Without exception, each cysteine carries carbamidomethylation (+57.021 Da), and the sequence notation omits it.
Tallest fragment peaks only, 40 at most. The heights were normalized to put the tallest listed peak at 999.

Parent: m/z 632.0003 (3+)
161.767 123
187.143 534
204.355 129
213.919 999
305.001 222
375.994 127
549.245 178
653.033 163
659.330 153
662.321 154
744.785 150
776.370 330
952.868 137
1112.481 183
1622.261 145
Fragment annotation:
mz,ion
549.245,y4+
662.321,y5+ +L
776.370,y6+ +N
187.143,a2+
Proposed peptide: TLPAHELATALNLMNER
How sure: 60%

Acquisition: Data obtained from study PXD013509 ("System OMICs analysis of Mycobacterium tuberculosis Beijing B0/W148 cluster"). Material from Mycobacterium tuberculosis was analysed. Conditions of this sample: material: cells; medium: Middlebrook 7H9 with OADC; extract: whole-cell lysate, in-gel trypsin digest. Proteins were cut into peptides with trypsin. Data were collected on Q Exactive.